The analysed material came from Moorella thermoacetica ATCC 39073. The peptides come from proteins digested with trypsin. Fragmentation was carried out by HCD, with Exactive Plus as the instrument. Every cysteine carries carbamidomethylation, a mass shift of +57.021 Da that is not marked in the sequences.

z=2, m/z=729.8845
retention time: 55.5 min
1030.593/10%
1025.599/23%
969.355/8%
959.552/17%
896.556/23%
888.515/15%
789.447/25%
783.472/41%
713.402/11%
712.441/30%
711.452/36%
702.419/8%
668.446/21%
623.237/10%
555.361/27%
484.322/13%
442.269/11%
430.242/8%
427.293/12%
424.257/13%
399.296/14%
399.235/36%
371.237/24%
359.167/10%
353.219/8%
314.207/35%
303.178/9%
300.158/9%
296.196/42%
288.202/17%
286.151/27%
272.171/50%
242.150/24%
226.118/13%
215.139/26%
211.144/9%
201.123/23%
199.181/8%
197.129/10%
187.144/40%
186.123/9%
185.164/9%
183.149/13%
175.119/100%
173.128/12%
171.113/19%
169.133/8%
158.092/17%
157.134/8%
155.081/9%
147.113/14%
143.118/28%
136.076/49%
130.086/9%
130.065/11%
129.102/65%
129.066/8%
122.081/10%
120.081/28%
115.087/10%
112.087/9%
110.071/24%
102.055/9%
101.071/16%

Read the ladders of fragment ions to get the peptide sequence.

The precursor ion at m/z 729.8845 carries charge 2+, so its neutral mass is 1457.754 Da.

y fragments, read from the C-terminus, starting with one water and one proton (19.018):
y1 175.119: +156.101 = R
y2 272.171: +97.052 = P
y3 371.237: +99.066 = V
y4 484.322: +113.085 = L/I
y5 555.361: +71.039 = A
y6 668.446: +113.085 = L/I
y7 783.472: +115.026 = D
y8 896.556: +113.084 = L/I
y9 1025.599: +129.043 = E
Spacing between the final y ion and MH+: 433.16 = a gap, left open

These singly charged ions give only part of the sequence: [gap 433.16]ELDLALVPR. Each L may be isoleucine.

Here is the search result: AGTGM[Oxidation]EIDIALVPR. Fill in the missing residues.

AGTGM[Oxidation] accounts for the 433.16 gap (calc. 433.163).
Peptide mass: 1457.755 Da (calculated).

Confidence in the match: 99%
Identified fragments: 175.12 [y1] | 272.17 [y2] | 783.47 [y7] | 555.36 [y5] | 371.24 [y3] | 896.56 [y8] | 1025.60 [y9] | 668.45 [y6] | 158.09 [y1-NH3] | 101.07 [a2] | 484.32 [y4] | 112.09 [imm. R-NH3] | 102.06 [imm. E] | 300.16 [int DIA] | 129.07 [b2]